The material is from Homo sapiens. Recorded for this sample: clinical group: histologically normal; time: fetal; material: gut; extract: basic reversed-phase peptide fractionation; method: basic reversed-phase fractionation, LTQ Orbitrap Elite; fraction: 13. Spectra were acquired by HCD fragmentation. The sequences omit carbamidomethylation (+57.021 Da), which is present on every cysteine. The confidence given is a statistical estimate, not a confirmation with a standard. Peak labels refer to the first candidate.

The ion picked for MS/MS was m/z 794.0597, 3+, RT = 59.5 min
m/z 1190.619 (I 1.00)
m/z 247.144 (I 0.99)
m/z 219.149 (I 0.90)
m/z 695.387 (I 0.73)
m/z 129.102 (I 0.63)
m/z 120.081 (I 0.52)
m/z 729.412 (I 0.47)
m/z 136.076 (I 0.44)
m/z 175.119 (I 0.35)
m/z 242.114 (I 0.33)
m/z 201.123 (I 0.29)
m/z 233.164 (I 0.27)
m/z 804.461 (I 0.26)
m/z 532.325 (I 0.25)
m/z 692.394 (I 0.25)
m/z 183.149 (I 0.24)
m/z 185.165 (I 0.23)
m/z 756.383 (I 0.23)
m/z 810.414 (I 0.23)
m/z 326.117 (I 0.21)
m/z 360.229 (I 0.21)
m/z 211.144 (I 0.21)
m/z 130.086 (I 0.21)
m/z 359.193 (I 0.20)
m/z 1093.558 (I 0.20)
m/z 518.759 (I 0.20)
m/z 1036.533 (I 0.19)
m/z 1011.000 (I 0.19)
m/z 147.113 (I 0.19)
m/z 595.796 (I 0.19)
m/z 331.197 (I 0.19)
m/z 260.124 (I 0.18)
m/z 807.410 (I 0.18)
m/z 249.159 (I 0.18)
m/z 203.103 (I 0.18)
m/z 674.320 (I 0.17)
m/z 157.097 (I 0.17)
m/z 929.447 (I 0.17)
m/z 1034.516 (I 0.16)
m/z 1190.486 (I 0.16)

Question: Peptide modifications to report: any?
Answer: Negative.

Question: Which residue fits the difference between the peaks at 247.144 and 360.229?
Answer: The separation is 113.085, consistent with leucine or isoleucine (L/I) at residue mass 113.084.

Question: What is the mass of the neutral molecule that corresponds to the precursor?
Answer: It comes to 2379.157 Da, via (m/z − 1.00728) × 3.

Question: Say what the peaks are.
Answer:
* 175.119 = y1+
* 532.325 = y4+
* 695.387 = y5+
* 810.414 = y6+
* 518.759 = y8++
* 807.410 = y14++
* 929.447 = y16++
* 674.320 = y17+++
* 247.144 = b2+
* 360.229 = b3+
* 595.796 = b10++
* 219.149 = a2+
* 183.149 = internal-PL-CO
* 211.144 = internal-PL
* 120.081 = imm(F)
* 136.076 = imm(Y)

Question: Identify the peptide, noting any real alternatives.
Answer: VFLYEDHTGKPGPEDYPLFR
Chance of being right: 0.99